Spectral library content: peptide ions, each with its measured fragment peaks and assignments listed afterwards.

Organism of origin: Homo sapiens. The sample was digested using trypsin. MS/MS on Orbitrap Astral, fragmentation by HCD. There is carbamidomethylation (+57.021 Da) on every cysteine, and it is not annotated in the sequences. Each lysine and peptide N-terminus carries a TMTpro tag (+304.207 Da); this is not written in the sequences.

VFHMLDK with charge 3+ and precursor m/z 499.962
```text
110.071=89% "immonium H"
120.081=7% "immonium F"
188.648=6%
217.152=5%
220.631=6%
248.250=4%
291.180=6%
296.202=4%
304.210=6%
308.629=8%
330.713=6%
344.706=21% "b(3)^2"
376.286=4% "a(1)"
384.705=4%
404.281=19% "b(1)"
416.173=10% "int(FHM)"
421.313=5%
451.323=22% "y(1)"
454.325=4%
471.438=18%
497.213=4%
508.345=12%
509.335=5%
538.244=5%
551.349=100% "b(2)"
566.343=33% "y(2)"
594.340=19%
605.359=5%
626.881=12%
638.853=7%
645.075=11%
656.863=5%
660.416=15% "a(3)"
666.918=6%
669.400=5%
673.612=22%
679.380=5%
679.434=15% "y(3)"
686.022=9%
688.412=14% "b(3)"
692.699=9%
709.519=4%
713.085=4%
713.760=10%
720.349=5%
723.493=4%
735.606=21%
754.985=8%
759.378=16%
789.474=4%
810.477=5% "y(4)"
837.517=5%
841.525=5%
844.489=6%
861.000=26%
866.445=8%
885.538=4%
889.555=4%
890.569=4%
904.537=4%
945.541=5%
960.406=4%
1024.529=6%
1139.591=4%
```
Posterior probability: 98%

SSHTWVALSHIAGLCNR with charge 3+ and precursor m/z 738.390
```text
110.071=74% "immonium H"
159.092=41% "immonium W"
225.099=13% "y(3)^2"
251.152=21%
294.673=64%
308.672=23% "b(3)^2"
326.146=17% "int(SHT)"
336.684=19%
338.181=19% "int(LSH)"
345.199=30%
350.192=23% "b(4)-18^2"
359.197=51% "b(4)^2"
380.177=22%
421.232=19%
438.239=29%
443.232=51% "b(5)-18^2"
451.318=14%
451.733=19%
452.234=81% "b(5)^2"
470.742=41% "y(8)^2"
475.236=13%
479.274=16% "b(2)"
479.759=18%
487.770=29%
492.768=47% "b(6)-18^2"
501.770=58% "b(6)^2"
511.273=13%
515.277=24%
553.321=14%
570.794=14% "y(10)^2"
588.339=23% "a(3)"
601.347=19%
619.293=26% "y(5)"
628.338=50% "b(9)-18^2"
635.343=17%
638.035=27%
639.616=15%
668.838=13%
673.309=21% "y(6)-17"
690.331=71% "y(6)"
697.459=25%
705.869=26% "b(10)^2"
723.204=19%
768.739=14%
781.415=15%
782.429=16%
803.416=67% "y(7)"
903.458=15% "b(5)"
904.456=18%
924.513=13%
940.474=51% "y(8)"
1017.999=18%
1026.518=13%
1027.506=100% "y(9)"
1029.082=13%
1032.545=23%
1063.216=16%
1096.529=17%
1117.111=16%
1140.593=28% "y(10)"
1156.609=16%
1194.606=14% "y(11)-17"
1211.639=52% "y(11)"
1496.805=17%
```
Posterior probability: 99%